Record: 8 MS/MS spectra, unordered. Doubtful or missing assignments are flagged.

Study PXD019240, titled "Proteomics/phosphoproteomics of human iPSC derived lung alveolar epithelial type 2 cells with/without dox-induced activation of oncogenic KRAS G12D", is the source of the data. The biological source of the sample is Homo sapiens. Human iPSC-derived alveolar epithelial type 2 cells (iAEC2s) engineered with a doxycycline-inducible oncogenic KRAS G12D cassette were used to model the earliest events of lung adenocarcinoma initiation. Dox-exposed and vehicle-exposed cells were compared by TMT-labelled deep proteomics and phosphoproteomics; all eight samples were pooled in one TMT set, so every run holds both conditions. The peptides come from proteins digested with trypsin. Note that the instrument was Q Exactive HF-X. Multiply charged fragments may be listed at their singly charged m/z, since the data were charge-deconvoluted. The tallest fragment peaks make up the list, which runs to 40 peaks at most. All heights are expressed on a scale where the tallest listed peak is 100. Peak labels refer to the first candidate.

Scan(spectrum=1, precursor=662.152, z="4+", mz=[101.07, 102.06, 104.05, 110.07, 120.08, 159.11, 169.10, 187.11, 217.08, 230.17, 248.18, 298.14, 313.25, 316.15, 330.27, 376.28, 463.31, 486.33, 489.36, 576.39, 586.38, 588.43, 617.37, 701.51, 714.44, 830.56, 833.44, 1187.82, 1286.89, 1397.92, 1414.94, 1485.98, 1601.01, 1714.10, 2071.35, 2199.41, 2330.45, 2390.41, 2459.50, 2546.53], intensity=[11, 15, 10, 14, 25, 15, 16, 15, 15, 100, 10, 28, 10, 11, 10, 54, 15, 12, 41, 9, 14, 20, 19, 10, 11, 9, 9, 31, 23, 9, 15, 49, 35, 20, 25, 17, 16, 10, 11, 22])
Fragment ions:
376.28	y1 +K[TMT6plex]
489.36	y2 +L
588.43	y3 +V
701.51	y4 +L
830.56	y5 +E
1187.82	y6 +K[TMT6plex]
1286.89	y7 +V
1414.94	y8 +Q
1485.98	y9 +A
1601.01	y10 +D
1714.10	y11 +L
2071.35	y12 +K[TMT6plex]
2199.41	y13 +Q
2330.45	y14 +M
2459.50	y15 +E
2546.53	y16 +S
187.11	b2 +VS
316.15	b3 +E
1397.92	y8-NH3
169.10	b2-H2O
298.14	b3-H2O
159.11	a2
217.08	SE internal
486.33	QK[TMT6plex] internal
586.38	K[TMT6plex]LD internal
617.37	MQK[TMT6plex] internal
714.44	QK[TMT6plex]LD internal
101.07	imm Q
102.06	imm E
104.05	imm M
230.17	whole tag
Peptide call: VSEMQK[TMT6plex]LDAQVK[TMT6plex]ELVLK[TMT6plex] (99%)

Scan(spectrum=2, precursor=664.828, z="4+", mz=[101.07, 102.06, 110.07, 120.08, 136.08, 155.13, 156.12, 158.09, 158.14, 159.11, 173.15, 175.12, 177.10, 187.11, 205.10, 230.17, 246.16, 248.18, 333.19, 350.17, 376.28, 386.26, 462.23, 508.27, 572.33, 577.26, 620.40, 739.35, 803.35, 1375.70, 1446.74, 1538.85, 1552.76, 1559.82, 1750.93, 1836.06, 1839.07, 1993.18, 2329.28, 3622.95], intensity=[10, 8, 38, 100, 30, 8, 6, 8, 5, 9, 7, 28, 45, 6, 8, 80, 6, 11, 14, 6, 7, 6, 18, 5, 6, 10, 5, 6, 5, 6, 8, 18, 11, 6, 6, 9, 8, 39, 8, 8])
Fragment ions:
175.12	y1 +R
508.27	y3 +WF
1375.70	y8
1446.74	y9 +A
1559.82	y10 +L
803.35	b6
158.09	y1-NH3
739.35	b6-CH4SO
101.07	imm Q
102.06	imm E
110.07	imm H
120.08	imm F
230.17	whole tag
Peptide call: RQQM[Oxidation]QDFFLAHK[TMT6plex]DEEWFR (90%)

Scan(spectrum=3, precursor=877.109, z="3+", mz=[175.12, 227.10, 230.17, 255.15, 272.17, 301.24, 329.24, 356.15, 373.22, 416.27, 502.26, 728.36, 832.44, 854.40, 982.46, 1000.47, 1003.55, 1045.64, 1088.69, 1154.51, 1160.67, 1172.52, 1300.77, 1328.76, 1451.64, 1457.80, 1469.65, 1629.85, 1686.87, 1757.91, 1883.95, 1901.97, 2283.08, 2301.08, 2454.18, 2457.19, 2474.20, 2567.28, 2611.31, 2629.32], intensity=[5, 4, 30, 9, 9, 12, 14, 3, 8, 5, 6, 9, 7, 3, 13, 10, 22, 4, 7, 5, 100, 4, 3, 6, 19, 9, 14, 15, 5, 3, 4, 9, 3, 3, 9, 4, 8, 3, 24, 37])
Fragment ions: none
Peptide call: unassigned

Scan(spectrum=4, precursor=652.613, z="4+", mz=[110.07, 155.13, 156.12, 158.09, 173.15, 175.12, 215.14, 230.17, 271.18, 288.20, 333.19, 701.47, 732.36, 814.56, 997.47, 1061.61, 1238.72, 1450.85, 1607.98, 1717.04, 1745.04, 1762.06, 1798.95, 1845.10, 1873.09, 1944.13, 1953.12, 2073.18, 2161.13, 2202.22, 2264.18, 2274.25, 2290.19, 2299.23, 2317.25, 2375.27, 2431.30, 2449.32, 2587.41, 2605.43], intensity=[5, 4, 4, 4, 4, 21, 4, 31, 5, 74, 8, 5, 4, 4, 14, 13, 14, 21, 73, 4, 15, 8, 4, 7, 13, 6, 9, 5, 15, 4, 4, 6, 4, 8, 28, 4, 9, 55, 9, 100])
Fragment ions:
175.12	y1 +R
288.20	y2 +L
732.36	y6
997.47	y8 +HQ
701.47	b2 +[TMT6plex]-NK[TMT6plex]
814.56	b3 +I
1607.98	b8
1745.04	b9 +H
1873.09	b10 +Q
1944.13	b11 +A
2073.18	b12 +E
2202.22	b13 +E
2317.25	b14 +D
158.09	y1-NH3
271.18	y2-NH3
2299.23	b14-H2O
1717.04	a9
1845.10	a10
110.07	imm H
230.17	whole tag
Peptide call: [TMT6plex]-NK[TMT6plex]IASK[TMT6plex]YDHQAEEDLR picked at isotope +3 (90%)

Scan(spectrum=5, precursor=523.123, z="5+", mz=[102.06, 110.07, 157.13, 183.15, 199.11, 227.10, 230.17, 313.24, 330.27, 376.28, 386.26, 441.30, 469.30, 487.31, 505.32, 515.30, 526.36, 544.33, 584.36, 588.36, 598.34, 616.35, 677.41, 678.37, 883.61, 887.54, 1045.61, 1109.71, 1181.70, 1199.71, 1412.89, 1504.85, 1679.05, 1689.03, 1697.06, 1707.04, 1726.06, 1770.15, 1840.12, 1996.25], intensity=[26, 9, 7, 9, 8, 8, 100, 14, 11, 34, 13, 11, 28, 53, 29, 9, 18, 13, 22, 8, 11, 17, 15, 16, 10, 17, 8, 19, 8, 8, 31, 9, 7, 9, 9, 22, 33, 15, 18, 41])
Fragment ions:
376.28	y1 +K[TMT6plex]
505.32	y2 +E
677.41	y4 +TA
887.54	y6 +PL
1412.89	y9 +PAK[TMT6plex]
1770.15	y10 +K[TMT6plex]
1996.25	y12 +PE
487.31	b2 +EK[TMT6plex]
616.35	b3 +E
1199.71	b6 +PEK[TMT6plex]
469.30	b2-H2O
598.34	b3-H2O
1181.70	b6-H2O
1707.04	b9-H2O
102.06	a1
588.36	a3
199.11	EP-CO internal
227.10	EP internal
526.36	K[TMT6plex]PA internal
584.36	K[TMT6plex]EP internal
883.61	K[TMT6plex]PAK[TMT6plex] internal
1109.71	PEK[TMT6plex]PAK[TMT6plex] internal
230.17	whole tag
Peptide call: EK[TMT6plex]EPEK[TMT6plex]PAK[TMT6plex]PLTAEK[TMT6plex] (99%)

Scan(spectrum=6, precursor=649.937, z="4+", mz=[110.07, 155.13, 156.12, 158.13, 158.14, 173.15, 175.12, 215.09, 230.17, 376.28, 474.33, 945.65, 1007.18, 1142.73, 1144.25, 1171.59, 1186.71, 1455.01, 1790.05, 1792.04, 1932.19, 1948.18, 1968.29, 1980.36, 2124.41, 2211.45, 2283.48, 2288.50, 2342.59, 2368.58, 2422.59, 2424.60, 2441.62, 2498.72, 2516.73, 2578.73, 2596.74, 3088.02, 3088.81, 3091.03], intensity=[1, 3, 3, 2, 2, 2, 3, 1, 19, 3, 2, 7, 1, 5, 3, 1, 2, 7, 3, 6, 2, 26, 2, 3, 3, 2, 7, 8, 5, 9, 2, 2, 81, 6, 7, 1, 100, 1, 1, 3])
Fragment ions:
376.28	y1 +K[TMT6plex]
1455.01	y7
1980.36	y10 +PAK[TMT6plex]
1142.73	b7
2124.41	b12
2596.74	precursor
230.17	whole tag
Peptide call: ATK[TMT6plex]SPAK[TMT6plex]PK[TMT6plex]AVK[TMT6plex]PK[TMT6plex] (70%)

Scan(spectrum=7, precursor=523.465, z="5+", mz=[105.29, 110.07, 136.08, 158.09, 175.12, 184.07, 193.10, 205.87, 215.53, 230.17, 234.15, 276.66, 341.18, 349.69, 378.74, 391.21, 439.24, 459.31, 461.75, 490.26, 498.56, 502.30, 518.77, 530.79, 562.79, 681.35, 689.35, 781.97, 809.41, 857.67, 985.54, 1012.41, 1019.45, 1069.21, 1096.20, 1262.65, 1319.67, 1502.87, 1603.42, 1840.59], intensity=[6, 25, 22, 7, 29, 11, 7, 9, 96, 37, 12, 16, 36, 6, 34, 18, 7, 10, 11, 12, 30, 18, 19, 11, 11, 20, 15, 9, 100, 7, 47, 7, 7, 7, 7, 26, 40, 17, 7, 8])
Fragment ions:
175.12	y1 +R
378.74	y4++ +SK[TMT6plex]H
985.54	y6 +NN[Deamidated]
1262.65	y9 +GGY
1319.67	y10 +G
276.66	b3++ +[TMT6plex]-QHG
681.35	b4 +E
341.18	b4++
809.41	b5 +Q
461.75	b6++ +L
490.26	b7++ +G
518.77	b8++ +G
158.09	y1-NH3
110.07	imm H
136.08	imm Y
230.17	whole tag
Peptide call: [TMT6plex]-QHGEQLGGGGSGGGGYNN[Deamidated]SK[TMT6plex]HR (85%); alternatively [TMT6plex]-QHGEQLGGGGSGGGGYN[Deamidated]NSK[TMT6plex]HR (15%)

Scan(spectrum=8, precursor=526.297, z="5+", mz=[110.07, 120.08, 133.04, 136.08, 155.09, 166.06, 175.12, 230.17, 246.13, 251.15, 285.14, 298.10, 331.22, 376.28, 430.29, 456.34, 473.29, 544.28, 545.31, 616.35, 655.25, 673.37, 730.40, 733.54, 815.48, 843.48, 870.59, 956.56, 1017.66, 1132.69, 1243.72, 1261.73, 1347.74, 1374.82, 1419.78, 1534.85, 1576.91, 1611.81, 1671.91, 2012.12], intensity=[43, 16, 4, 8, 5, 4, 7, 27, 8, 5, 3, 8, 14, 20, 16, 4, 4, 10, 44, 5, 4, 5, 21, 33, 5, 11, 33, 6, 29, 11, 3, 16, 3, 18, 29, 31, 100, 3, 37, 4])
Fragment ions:
376.28	y1 +K[TMT6plex]
733.54	y2 +K[TMT6plex]
870.59	y3 +H
1017.66	y4 +F
1132.69	y5 +D
1261.73	y6 +E
1374.82	y7 +I
1534.85	y8 +C[Carbamidomethyl]
1671.91	y9 +H
2012.12	y13
331.22	b1 +[TMT6plex]-T
430.29	b2 +V
545.31	b3 +D
616.35	b4 +A
673.37	b5 +G
730.40	b6 +G
843.48	b7 +L
956.56	b8 +I
1243.72	y6-H2O
815.48	a7
251.15	IH internal
285.14	FH internal
298.10	HC[Carbamidomethyl] internal
110.07	imm H
120.08	imm F
133.04	imm C(cam)
230.17	whole tag
Peptide call: [TMT6plex]-TVDAGGLIHC[Carbamidomethyl]IEDFHK[TMT6plex]K[TMT6plex] (99%)